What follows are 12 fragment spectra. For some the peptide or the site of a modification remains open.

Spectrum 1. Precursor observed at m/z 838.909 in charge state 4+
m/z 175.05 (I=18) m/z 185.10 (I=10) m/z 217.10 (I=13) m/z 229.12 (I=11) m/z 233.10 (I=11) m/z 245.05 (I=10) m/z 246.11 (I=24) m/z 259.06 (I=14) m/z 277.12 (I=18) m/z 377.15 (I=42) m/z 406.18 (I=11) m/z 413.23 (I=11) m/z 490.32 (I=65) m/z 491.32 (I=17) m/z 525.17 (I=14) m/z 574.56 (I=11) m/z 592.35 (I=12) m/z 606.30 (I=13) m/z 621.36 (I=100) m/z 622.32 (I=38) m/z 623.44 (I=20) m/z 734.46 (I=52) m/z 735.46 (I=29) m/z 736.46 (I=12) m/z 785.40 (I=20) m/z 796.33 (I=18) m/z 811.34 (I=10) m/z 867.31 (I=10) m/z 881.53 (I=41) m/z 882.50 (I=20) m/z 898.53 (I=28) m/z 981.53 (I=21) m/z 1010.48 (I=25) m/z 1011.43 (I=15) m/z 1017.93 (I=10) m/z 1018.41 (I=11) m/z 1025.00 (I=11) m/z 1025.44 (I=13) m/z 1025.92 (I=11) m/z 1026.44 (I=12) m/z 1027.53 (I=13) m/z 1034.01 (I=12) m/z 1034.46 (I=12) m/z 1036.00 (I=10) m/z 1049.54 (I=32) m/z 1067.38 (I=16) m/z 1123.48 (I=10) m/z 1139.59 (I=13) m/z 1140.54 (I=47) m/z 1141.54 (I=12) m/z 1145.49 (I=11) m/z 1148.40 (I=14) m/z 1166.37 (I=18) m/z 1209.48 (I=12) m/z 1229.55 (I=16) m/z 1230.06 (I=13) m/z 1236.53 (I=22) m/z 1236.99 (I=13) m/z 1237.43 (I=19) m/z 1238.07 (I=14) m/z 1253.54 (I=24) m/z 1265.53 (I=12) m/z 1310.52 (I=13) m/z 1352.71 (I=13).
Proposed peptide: VIEHIME[Methyl]DLDTNADKQLSFEEFIMLMAR
Reliability: possible
Other possibilities: VIE[Methyl]HIMEDLDTNADKQLSFEEFIMLMAR (unlikely); VIEHIMED[Methyl]LDTNADKQLSFEEFIMLMAR (unlikely)
Protein: Protein S100-A9 (S100A9, P06702)
Assigned peaks for the leading candidate:
m/z 175.05: y1
m/z 229.12: y2-NH3
m/z 246.11: y2
m/z 377.15: y3
m/z 490.32: y4
m/z 592.35: b5
m/z 621.36: y5
m/z 622.32: y5 M+1
m/z 734.46: y6
m/z 735.46: y6 M+1
m/z 881.53: y7
m/z 882.50: y7 M+1
m/z 981.53: b8
m/z 1010.48: y8
m/z 1011.43: y8 M+1
m/z 1025.00: b18-H2O++
m/z 1034.01: b18++
m/z 1139.59: y9
m/z 1209.48: b10
m/z 1236.53: b21++
m/z 1310.52: b11 or b22++

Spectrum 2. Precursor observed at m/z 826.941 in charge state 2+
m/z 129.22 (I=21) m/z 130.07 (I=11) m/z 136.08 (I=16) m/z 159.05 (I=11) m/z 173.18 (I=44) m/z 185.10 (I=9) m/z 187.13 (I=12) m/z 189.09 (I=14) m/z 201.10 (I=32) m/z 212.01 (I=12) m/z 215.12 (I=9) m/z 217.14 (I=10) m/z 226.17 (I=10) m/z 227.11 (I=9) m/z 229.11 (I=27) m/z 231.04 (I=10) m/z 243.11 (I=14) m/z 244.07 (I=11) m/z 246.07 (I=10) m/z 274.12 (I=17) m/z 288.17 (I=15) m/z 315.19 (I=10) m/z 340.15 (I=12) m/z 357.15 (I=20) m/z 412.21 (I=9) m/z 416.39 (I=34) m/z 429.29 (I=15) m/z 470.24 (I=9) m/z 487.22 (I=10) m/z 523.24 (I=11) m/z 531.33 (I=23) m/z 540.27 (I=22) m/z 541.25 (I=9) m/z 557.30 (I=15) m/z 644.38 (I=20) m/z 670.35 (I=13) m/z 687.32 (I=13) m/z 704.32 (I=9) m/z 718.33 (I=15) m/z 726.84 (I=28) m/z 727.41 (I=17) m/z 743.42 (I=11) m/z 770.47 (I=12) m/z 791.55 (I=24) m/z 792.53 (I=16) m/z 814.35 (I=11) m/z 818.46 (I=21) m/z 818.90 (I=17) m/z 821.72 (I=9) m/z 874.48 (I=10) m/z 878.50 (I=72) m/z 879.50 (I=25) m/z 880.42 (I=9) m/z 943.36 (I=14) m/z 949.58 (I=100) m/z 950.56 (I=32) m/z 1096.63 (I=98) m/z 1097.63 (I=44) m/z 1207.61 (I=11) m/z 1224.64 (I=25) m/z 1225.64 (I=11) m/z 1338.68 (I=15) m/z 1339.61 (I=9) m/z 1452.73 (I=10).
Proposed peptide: SLNNQFASFIDKVR[Methyl]
Reliability: likely
Other possibilities: SLNNQFASFIDK[Methyl]VR (unlikely)
Protein: Keratin, type II cytoskeletal 1 (KRT1, P04264)
Assigned peaks for the leading candidate:
m/z 173.18: a2
m/z 189.09: y1
m/z 201.10: b2
m/z 288.17: y2
m/z 315.19: b3
m/z 412.21: b4-NH3
m/z 416.39: y3
m/z 429.29: b4
m/z 531.33: y4
m/z 540.27: b5-NH3
m/z 541.25: b5-NH3 M+1
m/z 557.30: b5
m/z 644.38: y5
m/z 687.32: b6-NH3
m/z 704.32: b6
m/z 726.84: y12++
m/z 791.55: y6
m/z 878.50: y7
m/z 879.50: y7 M+1
m/z 949.58: y8
m/z 950.56: y8 M+1
m/z 1096.63: y9
m/z 1097.63: y9 M+1
m/z 1207.61: y10-NH3
m/z 1224.64: y10
m/z 1225.64: y10 M+1
m/z 1338.68: y11
m/z 1339.61: y11 M+1
m/z 1452.73: y12

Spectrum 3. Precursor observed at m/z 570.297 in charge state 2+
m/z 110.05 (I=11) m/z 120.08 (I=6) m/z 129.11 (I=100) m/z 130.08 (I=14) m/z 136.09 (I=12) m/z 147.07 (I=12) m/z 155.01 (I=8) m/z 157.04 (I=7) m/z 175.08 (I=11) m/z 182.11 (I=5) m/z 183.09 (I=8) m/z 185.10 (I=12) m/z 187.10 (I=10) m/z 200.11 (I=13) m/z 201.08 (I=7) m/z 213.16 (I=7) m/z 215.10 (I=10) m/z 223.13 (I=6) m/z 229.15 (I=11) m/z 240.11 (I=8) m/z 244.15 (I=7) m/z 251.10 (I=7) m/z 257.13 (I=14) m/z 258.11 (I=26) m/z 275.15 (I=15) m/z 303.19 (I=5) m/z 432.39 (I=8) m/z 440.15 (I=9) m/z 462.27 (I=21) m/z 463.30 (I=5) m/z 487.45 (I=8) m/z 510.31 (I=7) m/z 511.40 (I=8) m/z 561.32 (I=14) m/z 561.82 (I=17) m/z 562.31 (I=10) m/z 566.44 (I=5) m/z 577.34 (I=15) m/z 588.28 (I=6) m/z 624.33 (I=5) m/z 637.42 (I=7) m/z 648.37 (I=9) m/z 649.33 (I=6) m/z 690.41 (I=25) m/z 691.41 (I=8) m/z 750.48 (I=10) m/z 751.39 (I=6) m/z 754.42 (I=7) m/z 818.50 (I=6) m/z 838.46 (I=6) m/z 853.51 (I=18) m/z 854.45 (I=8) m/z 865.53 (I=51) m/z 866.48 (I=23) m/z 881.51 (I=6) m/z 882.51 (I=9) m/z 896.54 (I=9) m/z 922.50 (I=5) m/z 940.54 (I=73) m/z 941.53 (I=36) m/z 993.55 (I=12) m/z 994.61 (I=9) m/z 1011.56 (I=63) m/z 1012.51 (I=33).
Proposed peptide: KASYLD[Methyl]C[Carbamidomethyl]IR
Reliability: possible
Other possibilities: KASYLDC[Carbamidomethyl]IR[Methyl] (unlikely)
Assigned peaks for the leading candidate:
m/z 136.09: immonium Y
m/z 175.08: y1
m/z 182.11: b2-H2O
m/z 183.09: b2-NH3
m/z 200.11: b2
m/z 561.32: p-H2O++
m/z 577.34: y4
m/z 690.41: y5
m/z 691.41: y5 M+1
m/z 853.51: y6
m/z 854.45: y6 M+1
m/z 922.50: y7-H2O
m/z 940.54: y7
m/z 941.53: y7 M+1
m/z 993.55: y8-H2O
m/z 994.61: y8-H2O M+1
m/z 1011.56: y8
m/z 1012.51: y8 M+1

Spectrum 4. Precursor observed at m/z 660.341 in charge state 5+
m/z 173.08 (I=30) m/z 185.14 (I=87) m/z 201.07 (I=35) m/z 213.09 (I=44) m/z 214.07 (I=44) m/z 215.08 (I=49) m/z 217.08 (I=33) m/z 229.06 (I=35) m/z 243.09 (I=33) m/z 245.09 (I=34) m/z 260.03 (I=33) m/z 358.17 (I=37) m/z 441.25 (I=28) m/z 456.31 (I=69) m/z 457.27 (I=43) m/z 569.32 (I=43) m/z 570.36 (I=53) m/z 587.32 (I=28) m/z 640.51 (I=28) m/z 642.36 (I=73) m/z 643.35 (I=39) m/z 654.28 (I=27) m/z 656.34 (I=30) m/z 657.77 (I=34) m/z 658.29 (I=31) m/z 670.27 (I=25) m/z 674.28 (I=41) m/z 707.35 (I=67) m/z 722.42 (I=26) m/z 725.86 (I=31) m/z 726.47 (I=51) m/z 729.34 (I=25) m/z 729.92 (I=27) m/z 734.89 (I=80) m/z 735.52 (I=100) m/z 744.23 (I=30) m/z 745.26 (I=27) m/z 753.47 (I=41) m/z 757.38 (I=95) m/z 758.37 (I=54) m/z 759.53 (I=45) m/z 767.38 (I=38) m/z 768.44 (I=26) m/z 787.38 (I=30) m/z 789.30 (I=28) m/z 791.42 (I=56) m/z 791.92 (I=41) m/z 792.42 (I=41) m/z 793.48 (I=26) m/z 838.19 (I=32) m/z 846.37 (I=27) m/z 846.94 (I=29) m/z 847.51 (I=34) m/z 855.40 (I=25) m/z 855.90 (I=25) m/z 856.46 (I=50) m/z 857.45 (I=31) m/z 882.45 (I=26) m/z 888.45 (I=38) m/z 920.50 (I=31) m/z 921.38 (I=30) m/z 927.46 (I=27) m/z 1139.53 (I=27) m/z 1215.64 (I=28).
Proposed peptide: VLDELTLSKTDLEMQIESLNE[Methyl]ELAYMKK
Reliability: likely
Other possibilities: VLDELTLSKTDLEMQIESLNEE[Methyl]LAYMKK (unlikely)
Protein: Keratin, type I cytoskeletal 13 (KRT13, P13646)
Assigned peaks for the leading candidate:
m/z 185.14: a2
m/z 213.09: b2
m/z 569.32: y4
m/z 570.36: b5
m/z 640.51: y5
m/z 729.34: b13++
m/z 753.47: y6
m/z 767.38: y19+++
m/z 855.40: y14++
m/z 882.45: y7
m/z 1139.53: y9
m/z 1215.64: b11

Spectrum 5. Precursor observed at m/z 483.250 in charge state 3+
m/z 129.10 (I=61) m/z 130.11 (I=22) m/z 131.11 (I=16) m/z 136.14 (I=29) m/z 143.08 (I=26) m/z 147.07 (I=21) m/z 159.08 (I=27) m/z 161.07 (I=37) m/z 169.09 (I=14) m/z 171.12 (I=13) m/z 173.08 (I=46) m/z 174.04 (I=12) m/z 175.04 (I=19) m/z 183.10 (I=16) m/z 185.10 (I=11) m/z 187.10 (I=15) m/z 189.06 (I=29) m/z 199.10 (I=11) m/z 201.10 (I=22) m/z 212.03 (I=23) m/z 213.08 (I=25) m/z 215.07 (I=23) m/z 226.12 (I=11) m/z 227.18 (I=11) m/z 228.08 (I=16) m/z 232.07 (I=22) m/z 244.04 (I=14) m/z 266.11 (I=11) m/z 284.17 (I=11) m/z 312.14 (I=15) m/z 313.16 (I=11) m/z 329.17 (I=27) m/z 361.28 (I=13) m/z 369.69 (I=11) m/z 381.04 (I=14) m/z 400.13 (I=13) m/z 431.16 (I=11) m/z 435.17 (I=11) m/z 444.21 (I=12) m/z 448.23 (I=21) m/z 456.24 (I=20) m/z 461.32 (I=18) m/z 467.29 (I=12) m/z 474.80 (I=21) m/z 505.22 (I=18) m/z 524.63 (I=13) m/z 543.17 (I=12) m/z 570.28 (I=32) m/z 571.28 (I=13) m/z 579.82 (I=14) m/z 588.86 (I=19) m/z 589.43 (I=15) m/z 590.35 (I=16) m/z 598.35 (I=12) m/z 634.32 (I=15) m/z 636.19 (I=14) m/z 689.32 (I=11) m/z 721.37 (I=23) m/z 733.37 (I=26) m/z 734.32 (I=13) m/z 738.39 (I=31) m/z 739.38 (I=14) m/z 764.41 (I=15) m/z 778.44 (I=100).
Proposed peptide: ASLENSLE[Methyl]ETKGR
Reliability: probable
Other possibilities: ASLENSLEE[Methyl]TKGR (unlikely)
Bonds covered: 8 of 12
Residues the ladder does not order: A1-S2, E4-N5, S6-L7, T10-K11
Assigned peaks for the leading candidate:
m/z 159.08: b2
m/z 175.04: y1
m/z 232.07: y2
m/z 244.04: a3
m/z 461.32: y4
m/z 467.29: y8++
m/z 588.86: y10++
m/z 590.35: y5
m/z 733.37: y6
m/z 734.32: y6 M+1

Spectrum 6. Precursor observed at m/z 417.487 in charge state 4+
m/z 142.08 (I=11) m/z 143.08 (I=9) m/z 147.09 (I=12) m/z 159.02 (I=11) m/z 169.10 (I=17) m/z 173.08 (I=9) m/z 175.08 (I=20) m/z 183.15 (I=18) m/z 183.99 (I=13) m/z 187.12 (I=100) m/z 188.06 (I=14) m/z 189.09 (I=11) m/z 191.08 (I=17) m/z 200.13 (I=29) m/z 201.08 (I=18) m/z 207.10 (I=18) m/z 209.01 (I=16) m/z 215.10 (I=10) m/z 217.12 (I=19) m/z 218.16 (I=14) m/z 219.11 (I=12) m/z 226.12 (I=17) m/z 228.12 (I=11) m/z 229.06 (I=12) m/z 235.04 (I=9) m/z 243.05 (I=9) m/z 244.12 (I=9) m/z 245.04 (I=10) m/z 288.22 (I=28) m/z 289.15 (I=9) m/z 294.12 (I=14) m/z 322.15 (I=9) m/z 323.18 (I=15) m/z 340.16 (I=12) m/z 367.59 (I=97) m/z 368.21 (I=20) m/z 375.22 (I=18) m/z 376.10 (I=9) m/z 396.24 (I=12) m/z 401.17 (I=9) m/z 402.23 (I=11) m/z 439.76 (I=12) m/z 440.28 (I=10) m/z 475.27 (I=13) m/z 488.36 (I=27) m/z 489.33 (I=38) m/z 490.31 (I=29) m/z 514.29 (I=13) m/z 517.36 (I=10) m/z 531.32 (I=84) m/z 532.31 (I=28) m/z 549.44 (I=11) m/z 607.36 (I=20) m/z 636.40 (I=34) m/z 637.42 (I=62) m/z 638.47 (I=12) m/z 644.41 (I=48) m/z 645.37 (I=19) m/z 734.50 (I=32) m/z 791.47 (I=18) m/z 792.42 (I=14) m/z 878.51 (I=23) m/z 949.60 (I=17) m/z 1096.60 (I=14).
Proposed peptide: TLNNKFASFID[Methyl]KVR
Reliability: likely
Other possibilities: TLNNKFASFIDKVR[Methyl] (unlikely); TLNNKFASFIDK[Methyl]VR (unlikely)
Assigned peaks for the leading candidate:
m/z 175.08: y1
m/z 187.12: a2
m/z 215.10: b2
m/z 396.24: y6++
m/z 402.23: y3
m/z 439.76: y7++
m/z 475.27: y8++
m/z 514.29: y4-NH3
m/z 531.32: y4
m/z 532.31: y4 M+1
m/z 644.41: y5
m/z 645.37: y5 M+1
m/z 791.47: y6
m/z 878.51: y7
m/z 949.60: y8
m/z 1096.60: y9

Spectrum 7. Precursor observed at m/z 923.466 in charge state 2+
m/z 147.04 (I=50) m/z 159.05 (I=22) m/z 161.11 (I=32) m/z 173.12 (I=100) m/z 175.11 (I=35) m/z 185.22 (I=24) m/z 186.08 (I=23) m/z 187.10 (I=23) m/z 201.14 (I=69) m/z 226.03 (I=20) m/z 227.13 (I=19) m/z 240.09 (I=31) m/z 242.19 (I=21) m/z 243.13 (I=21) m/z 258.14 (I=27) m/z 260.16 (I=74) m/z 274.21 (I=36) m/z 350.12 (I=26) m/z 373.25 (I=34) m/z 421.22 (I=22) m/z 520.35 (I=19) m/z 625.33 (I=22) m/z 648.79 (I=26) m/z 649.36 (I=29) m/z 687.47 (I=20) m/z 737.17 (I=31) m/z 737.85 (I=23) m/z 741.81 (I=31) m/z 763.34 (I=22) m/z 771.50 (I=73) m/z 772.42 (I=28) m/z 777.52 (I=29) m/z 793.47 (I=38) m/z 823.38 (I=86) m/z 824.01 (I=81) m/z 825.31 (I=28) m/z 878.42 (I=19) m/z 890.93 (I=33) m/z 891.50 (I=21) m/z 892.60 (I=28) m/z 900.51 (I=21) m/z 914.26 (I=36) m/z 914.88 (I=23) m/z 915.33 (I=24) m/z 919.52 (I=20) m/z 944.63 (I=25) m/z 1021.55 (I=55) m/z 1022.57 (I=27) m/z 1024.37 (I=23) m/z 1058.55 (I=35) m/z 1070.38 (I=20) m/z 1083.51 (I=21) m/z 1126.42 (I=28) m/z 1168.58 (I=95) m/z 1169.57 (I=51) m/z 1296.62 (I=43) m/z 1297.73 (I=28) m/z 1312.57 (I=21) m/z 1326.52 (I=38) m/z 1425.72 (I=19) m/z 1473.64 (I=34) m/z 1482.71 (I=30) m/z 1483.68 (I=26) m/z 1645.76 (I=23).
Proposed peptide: no confident match

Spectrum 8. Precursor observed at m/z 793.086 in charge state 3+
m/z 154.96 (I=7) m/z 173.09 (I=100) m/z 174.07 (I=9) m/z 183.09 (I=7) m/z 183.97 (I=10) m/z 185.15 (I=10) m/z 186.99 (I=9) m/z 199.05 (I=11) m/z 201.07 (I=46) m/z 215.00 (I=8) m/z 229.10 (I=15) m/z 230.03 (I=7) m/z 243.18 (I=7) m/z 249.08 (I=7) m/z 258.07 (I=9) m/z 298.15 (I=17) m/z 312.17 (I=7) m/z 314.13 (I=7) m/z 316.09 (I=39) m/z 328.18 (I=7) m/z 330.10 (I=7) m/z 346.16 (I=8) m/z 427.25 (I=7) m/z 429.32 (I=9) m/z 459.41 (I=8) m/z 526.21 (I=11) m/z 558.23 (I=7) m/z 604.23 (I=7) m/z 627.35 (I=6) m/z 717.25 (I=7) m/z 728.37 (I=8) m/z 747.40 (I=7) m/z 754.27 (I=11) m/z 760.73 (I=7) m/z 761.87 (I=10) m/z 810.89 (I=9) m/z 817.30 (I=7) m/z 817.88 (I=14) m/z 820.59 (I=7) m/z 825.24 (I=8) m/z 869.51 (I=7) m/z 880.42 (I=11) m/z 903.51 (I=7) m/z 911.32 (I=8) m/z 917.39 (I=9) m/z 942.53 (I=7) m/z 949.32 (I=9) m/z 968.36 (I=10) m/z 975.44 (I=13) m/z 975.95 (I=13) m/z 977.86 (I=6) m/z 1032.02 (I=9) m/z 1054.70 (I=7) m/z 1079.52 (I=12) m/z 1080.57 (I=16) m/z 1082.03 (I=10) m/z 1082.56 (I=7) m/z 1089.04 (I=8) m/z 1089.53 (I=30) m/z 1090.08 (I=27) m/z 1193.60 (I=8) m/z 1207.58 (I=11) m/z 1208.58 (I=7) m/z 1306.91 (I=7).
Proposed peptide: SLDLDSIIAE[Methyl]VKAQYE[Methyl]DIAQK
Reliability: possible
Other possibilities: SLDLD[Methyl]SIIAEVKAQYE[Methyl]DIAQK (unlikely); SLDLDSIIAE[Methyl]VKAQYED[Methyl]IAQK (unlikely); SLDLD[Methyl]SIIAEVKAQYED[Methyl]IAQK (unlikely)
Protein: Keratin, type II cytoskeletal 1 (KRT1, P04264)
Assigned peaks for the leading candidate:
m/z 173.09: a2
m/z 183.09: b2-H2O
m/z 201.07: b2
m/z 258.07: y2-NH3
m/z 298.15: b3-H2O
m/z 316.09: b3
m/z 328.18: y3-H2O
m/z 346.16: y3
m/z 429.32: b4 or b8++
m/z 459.41: y4
m/z 526.21: b5-H2O
m/z 604.23: y10++
m/z 717.25: y6
m/z 760.73: y13++
m/z 817.88: y14++
m/z 880.42: y7
m/z 917.39: y16++
m/z 975.44: y17++
m/z 1032.02: y18++
m/z 1079.52: y9
m/z 1089.53: y19++
m/z 1207.58: y10
m/z 1208.58: y10 M+1

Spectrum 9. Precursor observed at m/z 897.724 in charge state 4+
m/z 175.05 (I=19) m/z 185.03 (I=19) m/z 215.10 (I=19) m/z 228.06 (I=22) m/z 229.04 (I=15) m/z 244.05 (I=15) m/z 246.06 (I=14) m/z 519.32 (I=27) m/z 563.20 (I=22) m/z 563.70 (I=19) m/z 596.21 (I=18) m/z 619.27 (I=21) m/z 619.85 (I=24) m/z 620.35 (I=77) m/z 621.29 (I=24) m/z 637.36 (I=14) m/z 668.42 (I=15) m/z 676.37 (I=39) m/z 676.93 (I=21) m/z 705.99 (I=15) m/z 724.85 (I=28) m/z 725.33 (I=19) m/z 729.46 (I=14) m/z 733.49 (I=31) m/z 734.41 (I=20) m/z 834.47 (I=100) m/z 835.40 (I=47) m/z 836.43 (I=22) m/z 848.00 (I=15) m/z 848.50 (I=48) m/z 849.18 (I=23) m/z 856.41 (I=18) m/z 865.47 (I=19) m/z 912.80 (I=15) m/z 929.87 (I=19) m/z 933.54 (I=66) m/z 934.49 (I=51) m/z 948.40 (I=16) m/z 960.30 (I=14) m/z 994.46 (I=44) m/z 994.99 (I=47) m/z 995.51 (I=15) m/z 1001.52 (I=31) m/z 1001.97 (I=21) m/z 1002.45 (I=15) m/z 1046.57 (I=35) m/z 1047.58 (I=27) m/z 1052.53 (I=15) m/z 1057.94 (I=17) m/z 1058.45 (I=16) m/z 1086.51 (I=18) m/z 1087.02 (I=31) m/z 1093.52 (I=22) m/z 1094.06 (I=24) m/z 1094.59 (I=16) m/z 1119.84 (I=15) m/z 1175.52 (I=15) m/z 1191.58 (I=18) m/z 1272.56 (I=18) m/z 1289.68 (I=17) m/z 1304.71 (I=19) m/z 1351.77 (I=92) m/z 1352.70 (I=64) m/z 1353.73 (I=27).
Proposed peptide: SGNTFRPEVHLLPPPSE[Methyl]ELALNELVTLTC[Carbamidomethyl]LAR
Reliability: possible
Other possibilities: SGNTFRPEVHLLPPPSEE[Methyl]LALNELVTLTC[Carbamidomethyl]LAR (unlikely)
Assigned peaks for the leading candidate:
m/z 175.05: y1
m/z 246.06: y2
m/z 519.32: y4
m/z 619.85: b11++
m/z 620.35: y5
m/z 621.29: y5 M+1
m/z 676.37: b12++
m/z 705.99: b19+++
m/z 724.85: b13++
m/z 733.49: y6
m/z 834.47: y7
m/z 835.40: y7 M+1
m/z 848.50: b23+++
m/z 865.47: b16++
m/z 933.54: y8
m/z 1001.52: b18++
m/z 1046.57: y9
m/z 1047.58: y9 M+1
m/z 1057.94: b19++
m/z 1094.06: b20++
m/z 1175.52: y10 or y21++
m/z 1289.68: y11
m/z 1351.77: b12
m/z 1352.70: b12 M+1

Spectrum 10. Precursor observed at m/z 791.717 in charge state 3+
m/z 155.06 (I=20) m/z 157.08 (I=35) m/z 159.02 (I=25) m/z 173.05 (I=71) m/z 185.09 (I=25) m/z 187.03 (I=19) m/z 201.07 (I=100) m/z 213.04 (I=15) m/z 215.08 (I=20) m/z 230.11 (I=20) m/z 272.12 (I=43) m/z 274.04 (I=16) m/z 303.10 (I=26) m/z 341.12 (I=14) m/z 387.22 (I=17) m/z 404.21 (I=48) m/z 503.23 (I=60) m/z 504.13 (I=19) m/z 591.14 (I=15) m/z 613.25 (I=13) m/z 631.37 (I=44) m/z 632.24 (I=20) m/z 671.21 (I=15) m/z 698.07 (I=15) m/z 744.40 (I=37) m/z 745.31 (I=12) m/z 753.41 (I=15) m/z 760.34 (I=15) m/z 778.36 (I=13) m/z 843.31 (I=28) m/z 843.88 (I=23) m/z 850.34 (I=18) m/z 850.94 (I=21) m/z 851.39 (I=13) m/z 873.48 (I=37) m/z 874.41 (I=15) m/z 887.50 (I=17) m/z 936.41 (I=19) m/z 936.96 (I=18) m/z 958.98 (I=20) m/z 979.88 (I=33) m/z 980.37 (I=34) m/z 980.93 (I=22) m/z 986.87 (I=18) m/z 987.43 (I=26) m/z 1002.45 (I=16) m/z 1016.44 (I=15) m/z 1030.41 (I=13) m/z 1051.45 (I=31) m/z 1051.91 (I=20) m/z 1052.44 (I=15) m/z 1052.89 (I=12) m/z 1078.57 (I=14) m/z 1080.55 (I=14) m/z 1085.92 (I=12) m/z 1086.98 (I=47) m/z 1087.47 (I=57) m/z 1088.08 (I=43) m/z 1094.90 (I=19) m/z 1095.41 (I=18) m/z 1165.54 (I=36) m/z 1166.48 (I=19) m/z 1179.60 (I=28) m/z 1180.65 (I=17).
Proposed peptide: AEAE[Methyl]SWYQTKYEELQVTAGR
Reliability: likely
Other possibilities: none
Assigned peaks:
m/z 157.08: y1-H2O
m/z 159.02: immonium W
m/z 173.05: a2
m/z 201.07: b2
m/z 215.08: y2-NH3
m/z 272.12: b3
m/z 303.10: y3
m/z 404.21: y4
m/z 503.23: y5
m/z 504.13: y5 M+1
m/z 631.37: y6
m/z 632.24: y6 M+1
m/z 698.07: y12++
m/z 744.40: y7
m/z 745.31: y7 M+1
m/z 843.31: y14++
m/z 873.48: y8
m/z 874.41: y8 M+1
m/z 936.96: y15++
m/z 980.37: y16++
m/z 1002.45: y9
m/z 1051.45: y17++
m/z 1080.55: b9
m/z 1087.47: y18++
m/z 1165.54: y10
m/z 1166.48: y10 M+1

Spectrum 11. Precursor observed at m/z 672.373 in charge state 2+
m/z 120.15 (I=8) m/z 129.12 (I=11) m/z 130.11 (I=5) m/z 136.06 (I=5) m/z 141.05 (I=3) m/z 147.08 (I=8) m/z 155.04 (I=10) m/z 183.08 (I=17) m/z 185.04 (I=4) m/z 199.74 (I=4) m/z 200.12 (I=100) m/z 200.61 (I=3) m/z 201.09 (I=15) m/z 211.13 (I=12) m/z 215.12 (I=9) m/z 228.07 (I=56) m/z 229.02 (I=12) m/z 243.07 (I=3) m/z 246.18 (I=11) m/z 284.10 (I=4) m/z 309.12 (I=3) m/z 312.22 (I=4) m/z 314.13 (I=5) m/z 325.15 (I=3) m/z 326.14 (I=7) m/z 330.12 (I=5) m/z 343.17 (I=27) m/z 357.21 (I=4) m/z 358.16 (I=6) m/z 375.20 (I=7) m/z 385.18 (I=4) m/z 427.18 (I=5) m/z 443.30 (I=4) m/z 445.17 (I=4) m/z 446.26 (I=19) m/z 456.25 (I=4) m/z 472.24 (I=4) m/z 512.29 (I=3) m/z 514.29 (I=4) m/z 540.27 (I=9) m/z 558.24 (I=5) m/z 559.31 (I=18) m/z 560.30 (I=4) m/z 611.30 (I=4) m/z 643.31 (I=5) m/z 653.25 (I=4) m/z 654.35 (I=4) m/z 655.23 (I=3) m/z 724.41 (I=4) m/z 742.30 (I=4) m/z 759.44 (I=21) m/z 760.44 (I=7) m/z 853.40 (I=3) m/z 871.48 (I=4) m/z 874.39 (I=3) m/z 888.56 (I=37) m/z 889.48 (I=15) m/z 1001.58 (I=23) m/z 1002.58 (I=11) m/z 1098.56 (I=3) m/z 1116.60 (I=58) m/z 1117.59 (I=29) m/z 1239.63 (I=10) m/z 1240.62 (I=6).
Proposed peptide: unidentified

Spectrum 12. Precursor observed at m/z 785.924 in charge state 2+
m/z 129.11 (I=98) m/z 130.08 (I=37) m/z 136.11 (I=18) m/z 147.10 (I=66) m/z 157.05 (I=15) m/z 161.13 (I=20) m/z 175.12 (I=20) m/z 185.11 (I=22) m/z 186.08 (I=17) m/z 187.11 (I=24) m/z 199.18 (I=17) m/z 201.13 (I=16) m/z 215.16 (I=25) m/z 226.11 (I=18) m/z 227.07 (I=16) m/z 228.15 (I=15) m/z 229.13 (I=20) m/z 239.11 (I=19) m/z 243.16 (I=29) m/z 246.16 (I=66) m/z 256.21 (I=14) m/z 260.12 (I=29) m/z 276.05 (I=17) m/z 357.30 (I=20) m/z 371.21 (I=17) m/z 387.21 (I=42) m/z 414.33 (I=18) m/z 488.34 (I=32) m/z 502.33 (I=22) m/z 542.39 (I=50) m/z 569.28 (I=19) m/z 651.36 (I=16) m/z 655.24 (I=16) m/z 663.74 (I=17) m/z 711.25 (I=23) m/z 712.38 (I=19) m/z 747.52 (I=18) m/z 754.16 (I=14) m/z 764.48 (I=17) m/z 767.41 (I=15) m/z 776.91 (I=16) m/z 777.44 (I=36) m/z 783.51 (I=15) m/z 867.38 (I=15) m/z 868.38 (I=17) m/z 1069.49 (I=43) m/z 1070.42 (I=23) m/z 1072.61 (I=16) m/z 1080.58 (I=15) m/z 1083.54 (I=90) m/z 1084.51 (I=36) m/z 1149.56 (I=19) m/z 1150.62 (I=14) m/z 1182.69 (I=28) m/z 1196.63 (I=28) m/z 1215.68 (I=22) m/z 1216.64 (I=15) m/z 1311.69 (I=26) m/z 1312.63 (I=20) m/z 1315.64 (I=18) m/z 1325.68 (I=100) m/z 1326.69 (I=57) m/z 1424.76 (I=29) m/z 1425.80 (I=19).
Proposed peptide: VRALEE[Methyl]ANADLEVK
Reliability: likely
Other possibilities: VRALE[Methyl]EANADLEVK (unlikely)
Assigned peaks for the leading candidate:
m/z 129.11: y1-H2O
m/z 147.10: y1
m/z 229.13: y2-NH3
m/z 239.11: b2-NH3
m/z 246.16: y2
m/z 256.21: b2
m/z 357.30: y3-H2O
m/z 488.34: y4
m/z 542.39: b10++
m/z 569.28: b5
m/z 712.38: b6
m/z 776.91: p-H2O++
m/z 783.51: b7
m/z 1083.54: b10
m/z 1084.51: b10 M+1
m/z 1196.63: b11
m/z 1315.64: y12
m/z 1325.68: b12
m/z 1326.69: b12 M+1
m/z 1424.76: b13
m/z 1425.80: b13 M+1

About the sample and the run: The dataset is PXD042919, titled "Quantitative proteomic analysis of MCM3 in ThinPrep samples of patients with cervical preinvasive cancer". Organism(s): Homo sapiens. enzyme=trypsin. The fragment scans are low resolution (about ±0.5 m/z).